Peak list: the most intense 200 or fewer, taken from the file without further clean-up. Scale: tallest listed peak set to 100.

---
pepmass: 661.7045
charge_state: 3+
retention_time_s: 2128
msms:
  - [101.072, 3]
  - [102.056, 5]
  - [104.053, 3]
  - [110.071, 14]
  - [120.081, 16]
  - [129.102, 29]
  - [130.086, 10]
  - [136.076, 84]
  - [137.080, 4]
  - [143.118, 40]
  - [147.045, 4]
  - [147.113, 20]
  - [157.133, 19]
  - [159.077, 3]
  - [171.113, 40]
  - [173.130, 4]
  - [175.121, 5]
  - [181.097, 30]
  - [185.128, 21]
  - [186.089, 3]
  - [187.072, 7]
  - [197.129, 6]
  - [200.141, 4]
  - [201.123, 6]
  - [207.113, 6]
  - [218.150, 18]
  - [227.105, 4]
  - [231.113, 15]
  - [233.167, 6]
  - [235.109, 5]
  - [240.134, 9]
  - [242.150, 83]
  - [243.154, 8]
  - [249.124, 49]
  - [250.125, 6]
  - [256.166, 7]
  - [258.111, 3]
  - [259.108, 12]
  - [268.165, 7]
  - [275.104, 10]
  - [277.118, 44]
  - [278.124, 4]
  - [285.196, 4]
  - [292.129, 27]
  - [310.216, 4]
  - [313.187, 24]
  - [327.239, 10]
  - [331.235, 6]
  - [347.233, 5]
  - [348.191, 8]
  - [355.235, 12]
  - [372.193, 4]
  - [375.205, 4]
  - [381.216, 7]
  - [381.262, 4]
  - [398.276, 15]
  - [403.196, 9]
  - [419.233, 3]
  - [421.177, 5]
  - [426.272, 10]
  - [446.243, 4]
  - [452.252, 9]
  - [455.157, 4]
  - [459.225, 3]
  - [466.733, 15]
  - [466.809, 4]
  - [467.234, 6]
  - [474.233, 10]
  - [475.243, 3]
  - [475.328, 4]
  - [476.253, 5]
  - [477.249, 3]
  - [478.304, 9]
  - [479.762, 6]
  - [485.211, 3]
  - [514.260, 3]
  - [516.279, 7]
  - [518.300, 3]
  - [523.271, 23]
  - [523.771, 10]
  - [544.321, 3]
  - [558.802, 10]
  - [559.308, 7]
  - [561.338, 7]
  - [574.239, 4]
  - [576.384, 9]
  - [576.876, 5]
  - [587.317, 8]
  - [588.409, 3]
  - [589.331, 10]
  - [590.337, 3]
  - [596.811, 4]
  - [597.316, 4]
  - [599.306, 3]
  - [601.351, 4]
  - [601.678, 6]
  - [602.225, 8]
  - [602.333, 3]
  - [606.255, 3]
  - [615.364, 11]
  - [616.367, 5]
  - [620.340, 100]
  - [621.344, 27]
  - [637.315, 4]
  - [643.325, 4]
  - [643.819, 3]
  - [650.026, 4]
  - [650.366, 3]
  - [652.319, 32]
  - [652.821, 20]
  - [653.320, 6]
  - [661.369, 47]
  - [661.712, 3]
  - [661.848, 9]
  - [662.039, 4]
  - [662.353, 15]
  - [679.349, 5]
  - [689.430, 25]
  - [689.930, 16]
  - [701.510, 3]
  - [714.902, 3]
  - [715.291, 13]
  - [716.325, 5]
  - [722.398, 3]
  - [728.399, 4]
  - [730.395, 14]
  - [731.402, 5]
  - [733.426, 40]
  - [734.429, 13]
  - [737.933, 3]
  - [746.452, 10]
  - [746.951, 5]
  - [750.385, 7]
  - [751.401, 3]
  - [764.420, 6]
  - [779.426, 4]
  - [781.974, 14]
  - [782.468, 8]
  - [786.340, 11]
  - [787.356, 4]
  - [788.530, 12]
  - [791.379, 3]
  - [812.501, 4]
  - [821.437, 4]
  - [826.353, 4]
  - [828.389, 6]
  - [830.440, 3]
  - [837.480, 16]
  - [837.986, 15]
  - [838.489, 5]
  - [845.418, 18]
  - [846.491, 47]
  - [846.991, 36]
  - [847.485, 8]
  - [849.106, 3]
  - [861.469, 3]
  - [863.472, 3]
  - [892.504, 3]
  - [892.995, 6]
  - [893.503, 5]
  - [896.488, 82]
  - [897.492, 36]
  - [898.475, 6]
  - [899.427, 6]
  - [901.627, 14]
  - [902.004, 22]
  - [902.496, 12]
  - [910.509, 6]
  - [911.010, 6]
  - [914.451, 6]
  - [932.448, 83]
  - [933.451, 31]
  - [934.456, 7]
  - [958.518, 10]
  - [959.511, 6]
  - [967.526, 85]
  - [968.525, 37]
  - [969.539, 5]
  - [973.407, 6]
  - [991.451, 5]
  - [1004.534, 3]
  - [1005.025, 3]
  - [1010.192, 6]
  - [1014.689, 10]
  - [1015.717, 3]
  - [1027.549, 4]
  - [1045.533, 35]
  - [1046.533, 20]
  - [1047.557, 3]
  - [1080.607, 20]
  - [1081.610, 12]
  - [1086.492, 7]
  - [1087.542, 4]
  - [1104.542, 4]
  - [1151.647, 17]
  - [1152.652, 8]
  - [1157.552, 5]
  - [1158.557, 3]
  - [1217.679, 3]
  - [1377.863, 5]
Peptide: YQEANPEHLISLLKTVK
ID confidence: firm, 99%
Lower-ranked matches: none close
Modifications: none
Precursor mass error: +4.0 ppm
Intensity explained: 22%
Backbone bonds with an ion: 13 of 16
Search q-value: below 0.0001
Protein match: DUF4340 domain-containing protein (Amuc_0006, B2UL64)
Position in protein: 415-431
Precursor neutral mass: 1982.092 Da
Stretches of unproven order: P6-E7, S11-L12, T15-V16
Peak identities: 136.076 imm. Y | 846.491 y15²⁺ | 846.991 y15²⁺ isotope | 129.102 y1-H2O | 292.129 b2 | 689.430 y12²⁺ | 902.004 y16-NH3²⁺ | 147.113 y1 | 837.480 y15-H2O²⁺ | 689.930 y12²⁺ isotope | 837.986 y15-H2O²⁺ isotope | 781.974 y14²⁺ | 110.071 imm. H | 901.627 y8 | 788.530 y7 | 746.452 y13²⁺ | 1014.689 y9 | 275.104 b2-NH3 | 130.086 y1-NH3 | 576.384 y10²⁺ | 782.468 y14²⁺ isotope | 847.485 y15²⁺ 2nd isotope | 910.509 y16²⁺ | 911.010 y16²⁺ isotope | 838.489 y15-H2O²⁺ 2nd isotope | 421.177 b3 | 746.951 y13²⁺ isotope | 102.056 imm. E | 347.233 y3 | 1377.863 y12 | 475.328 y4 | 137.080 imm. Y isotope | 485.211 b8²⁺ | 477.249 int. PEHL | 590.337 int. PEHLI | 588.409 y5 | 101.072 imm. Q | 606.255 b5 | 737.933 y13-NH3²⁺
Further peaks fit a co-eluting peptide: GIALAYLPAAYAK/2 at m/z 661.38, with 171.113 b2 | 218.150 y2 | 242.150 b3 | 355.235 b4 | 381.216 y3 | 426.272 b5 | 452.252 y4 | 620.340 y6 | 733.426 y7 | 896.488 y8 | 967.526 y9 | 1151.647 y11

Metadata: Sample organism: Akkermansia muciniphila ATCC BAA-835. Sample conditions: strain: MucT (ATCC BAA-835); material: cells; medium: basal medium; treatment: vehicle control; time: 21 h. The proteins were cleaved with trypsin. Measured on Orbitrap Exploris 480 (HCD).